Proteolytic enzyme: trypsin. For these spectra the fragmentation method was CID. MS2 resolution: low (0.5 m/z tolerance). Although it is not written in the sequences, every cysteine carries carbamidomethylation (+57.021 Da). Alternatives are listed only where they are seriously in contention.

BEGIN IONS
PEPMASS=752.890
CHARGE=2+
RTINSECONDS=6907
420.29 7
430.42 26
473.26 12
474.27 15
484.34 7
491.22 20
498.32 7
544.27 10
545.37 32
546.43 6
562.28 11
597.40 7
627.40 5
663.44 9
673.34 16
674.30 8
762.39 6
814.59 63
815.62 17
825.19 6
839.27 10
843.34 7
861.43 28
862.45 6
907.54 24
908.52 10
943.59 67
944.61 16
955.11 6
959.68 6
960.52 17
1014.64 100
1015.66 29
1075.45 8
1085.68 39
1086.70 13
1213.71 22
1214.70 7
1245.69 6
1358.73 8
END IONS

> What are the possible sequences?
SGM[Oxidation]QAAEAVVDGLIK
Match probability: 99%

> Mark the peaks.
420.29: b4 | 430.42: y4 | 473.26: b5-H2O | 474.27: b5-NH3 | 491.22: b5 | 544.27: b6-H2O | 545.37: y5 | 546.43: y5 M+1 | 562.28: b6 | 627.40: y6-NH3 | 673.34: b7-H2O | 762.39: b8 | 814.59: y8 | 815.62: y8 M+1 | 843.34: b9-H2O | 861.43: b9 | 862.45: b9 M+1 | 943.59: y9 | 944.61: y9 M+1 | 960.52: b10 | 1014.64: y10 | 1015.66: y10 M+1 | 1075.45: b11 | 1085.68: y11 | 1086.70: y11 M+1 | 1213.71: y12 | 1214.70: y12 M+1 | 1245.69: b13 | 1358.73: b14

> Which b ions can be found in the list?
b4, b5, b6, b8, b9, b10, b11, b13 and b14.